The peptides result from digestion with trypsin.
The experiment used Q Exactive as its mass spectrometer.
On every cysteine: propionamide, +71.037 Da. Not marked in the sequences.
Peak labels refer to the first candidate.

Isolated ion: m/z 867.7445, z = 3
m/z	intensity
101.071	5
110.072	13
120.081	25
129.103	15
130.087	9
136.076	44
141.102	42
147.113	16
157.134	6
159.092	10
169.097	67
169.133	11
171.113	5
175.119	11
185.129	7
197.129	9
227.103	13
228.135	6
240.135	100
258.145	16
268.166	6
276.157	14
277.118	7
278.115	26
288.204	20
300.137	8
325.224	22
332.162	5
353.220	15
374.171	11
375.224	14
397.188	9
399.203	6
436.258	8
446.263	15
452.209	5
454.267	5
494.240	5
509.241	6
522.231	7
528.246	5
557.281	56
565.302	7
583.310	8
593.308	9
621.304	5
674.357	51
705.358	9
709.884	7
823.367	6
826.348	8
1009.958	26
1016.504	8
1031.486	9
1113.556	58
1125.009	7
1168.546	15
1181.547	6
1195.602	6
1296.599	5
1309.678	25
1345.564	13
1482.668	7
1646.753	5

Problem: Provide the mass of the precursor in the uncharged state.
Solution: From (m/z − 1.00728) × 3 we get 2600.212 Da.

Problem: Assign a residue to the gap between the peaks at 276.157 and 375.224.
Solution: Delta = 99.067; match: valine (V) (residue mass 99.068).

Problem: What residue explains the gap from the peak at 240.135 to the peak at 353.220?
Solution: A residue mass of 113.084, that of leucine or isoleucine (L/I), matches the observed gap of 113.085.

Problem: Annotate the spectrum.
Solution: 147.113 y1; 276.157 y2; 375.224 y3; 446.263 y4; 674.357 y6; 1031.486 y9; 1168.546 y10; 1296.599 y11; 1009.958 y16^2; 1125.009 y18^2; 1181.547 y19^2; 169.097 b2; 240.135 b3; 353.220 b4; 454.267 b5; 583.310 b6; 129.103 y1-H2O; 130.087 y1-NH3; 258.145 y2-H2O; 436.258 b5-H2O; 565.302 b6-H2O; 141.102 a2; 325.224 a4; 157.134 int(AL-CO); 171.113 int(AV); 185.129 int(AL); 227.103 int(EP); 277.118 int(EF); 300.137 int(PMA); 374.171 int(PEF); 528.246 int(PMAVE); 101.071 Q immonium; 110.072 H immonium; 120.081 F immonium; 136.076 Y immonium; 159.092 W immonium

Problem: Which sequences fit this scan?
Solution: PAALTEPEFYWQHNQDPMAVEK (almost certain, 99%)

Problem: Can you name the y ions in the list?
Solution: y1, y2, y3, y4, y6, y9, y10, y11, y16, y18 and y19.

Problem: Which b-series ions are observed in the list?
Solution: b2, b3, b4, b5 and b6.